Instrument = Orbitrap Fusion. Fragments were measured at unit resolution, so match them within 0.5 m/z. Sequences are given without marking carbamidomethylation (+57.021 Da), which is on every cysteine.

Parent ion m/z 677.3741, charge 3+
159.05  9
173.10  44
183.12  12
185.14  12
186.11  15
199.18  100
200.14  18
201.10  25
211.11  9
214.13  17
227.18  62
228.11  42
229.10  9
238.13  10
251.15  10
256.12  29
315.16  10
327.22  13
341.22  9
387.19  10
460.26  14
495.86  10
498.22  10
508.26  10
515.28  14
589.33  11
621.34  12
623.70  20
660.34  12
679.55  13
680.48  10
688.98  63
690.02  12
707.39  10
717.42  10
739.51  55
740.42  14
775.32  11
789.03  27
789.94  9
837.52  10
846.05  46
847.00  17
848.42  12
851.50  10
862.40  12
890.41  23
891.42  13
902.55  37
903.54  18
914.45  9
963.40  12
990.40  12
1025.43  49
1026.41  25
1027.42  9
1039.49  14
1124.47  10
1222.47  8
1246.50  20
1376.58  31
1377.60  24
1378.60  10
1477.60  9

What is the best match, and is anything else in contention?
LLLNVTPTVR(+10.01)PDADQMTK(+8.01) (confidence 99%)

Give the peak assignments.
199.18 is a2, 688.98 is y12++, 227.18 is b2, 739.51 is y13++, 846.05 is y15++, 902.55 is y16++, 1376.58 is y12, 256.12 is y2, 789.03 is y14++, 1377.60 is y12 M+1, 515.28 is y4, 498.22 is y4-NH3, 238.13 is y2-H2O, 387.19 is y3, 1477.60 is y13